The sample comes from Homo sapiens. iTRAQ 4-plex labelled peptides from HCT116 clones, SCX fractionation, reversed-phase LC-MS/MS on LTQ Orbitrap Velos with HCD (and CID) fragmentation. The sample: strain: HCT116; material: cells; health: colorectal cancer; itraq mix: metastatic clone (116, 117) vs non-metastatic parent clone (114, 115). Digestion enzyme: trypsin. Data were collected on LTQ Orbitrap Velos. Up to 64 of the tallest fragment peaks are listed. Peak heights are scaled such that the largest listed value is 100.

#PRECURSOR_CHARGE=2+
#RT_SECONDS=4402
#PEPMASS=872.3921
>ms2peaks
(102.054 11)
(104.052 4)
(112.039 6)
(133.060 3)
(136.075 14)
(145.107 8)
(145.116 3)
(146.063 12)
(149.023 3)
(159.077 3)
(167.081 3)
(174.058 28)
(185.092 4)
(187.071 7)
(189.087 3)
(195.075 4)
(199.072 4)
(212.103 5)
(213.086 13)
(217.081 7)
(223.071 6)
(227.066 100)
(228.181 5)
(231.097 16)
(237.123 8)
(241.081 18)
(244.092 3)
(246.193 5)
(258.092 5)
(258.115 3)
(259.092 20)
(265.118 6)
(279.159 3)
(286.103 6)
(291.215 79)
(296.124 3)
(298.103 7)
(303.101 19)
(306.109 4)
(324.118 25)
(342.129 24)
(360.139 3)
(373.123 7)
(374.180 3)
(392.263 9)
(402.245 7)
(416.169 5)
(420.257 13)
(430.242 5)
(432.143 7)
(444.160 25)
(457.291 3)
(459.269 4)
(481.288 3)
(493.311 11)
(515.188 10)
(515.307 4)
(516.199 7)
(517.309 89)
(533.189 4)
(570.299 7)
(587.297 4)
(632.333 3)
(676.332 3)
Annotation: 291.215: y1, 420.257: y2, 517.309: y3, 632.333: y4, 174.058: b1, 303.101: b2, 432.143: b3, 533.189: b4, 402.245: y2-18, 146.063: a1, 324.118: internal DPE-18, 342.129: internal DPE, 360.139: internal EET, 102.054: immonium E, 104.052: immonium M, 136.075: immonium Y
Proposed peptide: [Acetyl]-MEETYTDSLDPEK[iTRAQ4plex]
Assignment confidence: 0.99
Runners-up: nothing close
Mods: acetylation on the N-terminus and an iTRAQ 4-plex tag on K13
Formula: C71[13C]3H114N15[15N]O30S
Calculated mass: 1742.7678 Da
Precursor error: +1.0 ppm
Matched intensity: 46%
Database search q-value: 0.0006
Source protein: Gametocyte-specific factor 1 (GTSF1, Q8WW33)
Position in protein: 1-13
Neutral mass: 1742.770 Da
Order taken from the database: Y5-L9